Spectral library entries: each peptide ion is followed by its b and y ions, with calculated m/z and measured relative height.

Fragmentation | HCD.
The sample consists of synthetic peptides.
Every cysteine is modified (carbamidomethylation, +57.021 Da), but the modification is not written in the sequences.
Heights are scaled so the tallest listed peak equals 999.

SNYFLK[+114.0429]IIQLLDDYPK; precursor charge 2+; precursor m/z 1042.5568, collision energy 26
147.11  60 "y1"
202.08  180 "b2"
244.17  400 "y2"
365.15  470 "b3"
407.23  290 "y3"
512.21  390 "b4"
522.26  170 "y4"
625.30  350 "b5"
637.28  330 "y5"
730.41  140 "y11(2+)"
750.37  280 "y6"
786.95  190 "y12(2+)"
860.49  210 "y13(2+)"
863.45  370 "y7"
867.44  410 "b6"
942.02  240 "y14(2+)"
980.52  460 "b7"
991.51  609 "y8"
1093.60  270 "b8"
1104.59  999 "y9"
1217.68  919 "y10"
1221.66  90 "b9"
1334.75  150 "b10"
1447.83  70 "b11"
1459.82  579 "y11"
1572.90  230 "y12"
1719.97  90 "y13"
1840.95  180 "b14"

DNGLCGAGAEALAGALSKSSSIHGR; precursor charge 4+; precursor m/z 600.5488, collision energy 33
175.12  120 "y1"
230.08  330 "b2"
232.14  150 "y2"
287.10  500 "b3"
369.20  140 "y3"
372.19  150 "y7(2+)"
400.18  100 "b4"
400.55  40 "y12(3+)"
424.23  90 "y13(3+)"
436.24  120 "y8(2+)"
479.76  220 "y9(2+)"
482.28  30 "y4"
536.30  170 "y10(2+)"
552.30  50 "y17(3+)"
569.32  100 "y5"
571.82  130 "y11(2+)"
617.23  60 "b6"
635.85  999 "y13(2+)"
656.35  150 "y6"
667.34  110 "y21(3+)"
692.39  450 "y14(2+)"
727.91  450 "y15(2+)"
743.38  509 "y7"
792.43  300 "y16(2+)"
816.33  50 "b9"
827.95  130 "y17(2+)"
856.46  410 "y18(2+)"
871.47  190 "y8"
891.98  130 "y19(2+)"
920.49  160 "y20(2+)"
945.37  60 "b10"
958.51  310 "y9"
1016.41  60 "b11"
1071.59  110 "y10"
1142.63  40 "y11"
1199.65  110 "y12"
1270.69  100 "y13"

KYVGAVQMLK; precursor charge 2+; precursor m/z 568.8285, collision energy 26
147.11  250 "y1"
260.20  50 "y2"
292.17  210 "b2"
391.23  260 "b3"
618.36  80 "y5"
689.40  60 "y6"
746.42  719 "y7"
845.49  999 "y8"
877.46  150 "b8"
990.54  160 "b9"
1008.55  929 "y9"

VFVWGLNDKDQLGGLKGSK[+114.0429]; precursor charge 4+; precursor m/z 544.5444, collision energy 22
247.14  699 "b2"
261.16  30 "y1"
346.21  150 "b3"
352.21  20 "y6(2+)"
380.72  30 "y7(2+)"
405.21  20 "y3"
437.26  30 "y8(2+)"
491.93  20 "y13(3+)"
529.62  90 "y14(3+)"
530.28  230 "b9(2+)"
532.29  30 "b4"
533.30  50 "y4"
548.63  150 "y15(3+)"
589.31  10 "b5"
610.65  719 "y16(3+)"
622.85  10 "y11(2+)"
643.68  999 "y17(3+)"
646.39  30 "y5"
651.83  20 "b11(2+)"
680.36  40 "y12(2+)"
692.70  190 "y18(3+)"
702.40  10 "b6"
703.41  70 "y6"
708.37  20 "b12(2+)"
737.39  100 "y13(2+)"
760.43  180 "y7"
793.93  100 "y14(2+)"
822.44  420 "y15(2+)"
873.52  20 "y8"
915.48  100 "y16(2+)"

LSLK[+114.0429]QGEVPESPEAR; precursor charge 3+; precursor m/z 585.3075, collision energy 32
175.12  40 "y1"
201.12  80 "b2"
236.63  20 "y4(2+)"
246.16  100 "y2"
375.20  10 "y3"
393.19  470 "y7(2+)"
435.74  20 "b7(2+)"
442.73  10 "y8(2+)"
472.25  150 "y4"
485.27  10 "b8(2+)"
556.35  40 "b4"
559.28  420 "y5"
684.40  30 "b5"
688.33  210 "y6"
741.43  30 "b6"
785.38  999 "y7"
870.47  150 "b7"
884.45  50 "y8"
969.54  80 "b8"
1070.51  40 "y10"
1198.57  10 "y11"

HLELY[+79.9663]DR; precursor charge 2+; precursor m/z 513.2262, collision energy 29
175.12  200 "y1"
251.15  779 "b2"
380.19  90 "b3"
444.70  20 "y6(2+)"
493.28  40 "b4"
533.18  90 "y3"
646.26  310 "y4"
736.31  20 "b5"
775.30  599 "y5"
851.33  90 "b6"
888.39  999 "y6"

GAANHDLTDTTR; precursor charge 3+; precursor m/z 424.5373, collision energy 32
129.07  470 "b2"
175.12  330 "y1"
189.11  20 "y3(2+)"
200.10  30 "b3"
276.17  230 "y2"
283.62  10 "b6(2+)"
297.15  20 "y5(2+)"
377.21  999 "y3"
451.20  40 "b5"
479.73  599 "y8(2+)"
492.24  929 "y4"
536.75  130 "y9(2+)"
566.23  200 "b6"
572.27  200 "y10(2+)"
593.29  579 "y5"
607.79  10 "y11(2+)"
679.32  110 "b7"
706.37  370 "y6"
821.40  490 "y7"
958.46  70 "y8"

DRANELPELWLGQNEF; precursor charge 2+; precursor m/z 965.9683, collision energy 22
272.14  30 "b2"
295.13  20 "y2"
343.17  10 "b3"
409.17  150 "y3"
457.22  20 "b4"
537.23  50 "y4"
586.26  130 "b5"
594.25  260 "y5"
612.80  40 "b10(2+)"
669.35  40 "b11(2+)"
699.34  999 "b6"
707.34  350 "y6"
761.89  20 "b13(2+)"
796.39  30 "b7"
818.91  100 "b14(2+)"
883.43  440 "b15(2+)"
893.42  310 "y7"
925.44  140 "b8"
1006.50  70 "y8"
1038.52  440 "b9"
1224.60  330 "b10"
1232.59  410 "y10"
1337.68  270 "b11"
1345.68  30 "y11"
1394.71  30 "b12"
1522.76  20 "b13"

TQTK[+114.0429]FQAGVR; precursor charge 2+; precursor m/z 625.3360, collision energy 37
175.12  210 "y1"
230.11  360 "b2"
274.19  40 "y2"
331.16  50 "b3"
331.21  190 "y3"
402.25  300 "y4"
510.78  40 "y8(2+)"
530.30  370 "y5"
677.37  999 "y6"
919.51  420 "y7"
1020.56  889 "y8"

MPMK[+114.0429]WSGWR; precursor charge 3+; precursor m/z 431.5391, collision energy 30
175.12  280 "y1"
229.10  140 "b2"
253.13  50 "y4(2+)"
360.14  60 "b3"
361.20  120 "y2"
418.22  679 "y3"
467.24  70 "y6(2+)"
505.25  999 "y4"
532.76  110 "y7(2+)"
581.28  519 "y8(2+)"
602.28  50 "b4"
691.33  769 "y5"
933.47  240 "y6"
1064.51  140 "y7"